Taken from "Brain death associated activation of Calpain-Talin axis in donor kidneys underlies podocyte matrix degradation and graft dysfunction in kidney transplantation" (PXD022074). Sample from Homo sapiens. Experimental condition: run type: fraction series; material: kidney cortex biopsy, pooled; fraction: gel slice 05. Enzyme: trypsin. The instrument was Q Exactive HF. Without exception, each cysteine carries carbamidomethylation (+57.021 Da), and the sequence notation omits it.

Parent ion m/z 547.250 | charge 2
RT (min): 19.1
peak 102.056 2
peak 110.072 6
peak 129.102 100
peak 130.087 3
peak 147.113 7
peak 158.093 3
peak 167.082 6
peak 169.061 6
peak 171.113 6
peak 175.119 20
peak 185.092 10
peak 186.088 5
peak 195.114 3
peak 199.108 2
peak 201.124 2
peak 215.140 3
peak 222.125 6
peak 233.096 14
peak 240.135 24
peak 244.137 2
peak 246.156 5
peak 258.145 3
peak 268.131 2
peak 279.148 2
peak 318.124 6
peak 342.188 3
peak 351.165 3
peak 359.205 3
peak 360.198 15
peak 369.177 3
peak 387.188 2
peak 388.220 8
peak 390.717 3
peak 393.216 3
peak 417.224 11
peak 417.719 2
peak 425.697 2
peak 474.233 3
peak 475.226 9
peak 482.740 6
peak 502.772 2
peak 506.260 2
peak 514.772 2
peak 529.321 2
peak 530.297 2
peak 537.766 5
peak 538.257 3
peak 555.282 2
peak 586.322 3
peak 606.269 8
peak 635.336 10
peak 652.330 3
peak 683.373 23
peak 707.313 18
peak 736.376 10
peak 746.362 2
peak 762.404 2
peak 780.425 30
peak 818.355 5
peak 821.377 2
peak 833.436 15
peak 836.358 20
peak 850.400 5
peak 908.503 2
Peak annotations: 175.119 [y(1)] | 246.156 [y(2)] | 360.198 [y(3)] | 475.226 [y(4)] | 606.269 [y(5)] | 707.313 [y(6)] | 836.358 [y(7)] | 258.145 [b(2)] | 387.188 [b(3)] | 158.093 [y(1)-17] | 342.188 [y(3)-18] | 240.135 [b(2)-18] | 369.177 [b(3)-18] | 102.056 [a(1)]
Top candidate: EKETMDNAR
Match confidence: very strong, 99%
Modifications: none
Calculated mass: 1092.4870 Da
Share of listed intensity explained: 27%
Backbone bonds with an ion: 7 of 8
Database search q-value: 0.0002
Protein match: Macrophage mannose receptor 1 (MRC1, P22897)
Protein positions: 817-825
Order not shown by the fragments: E1-K2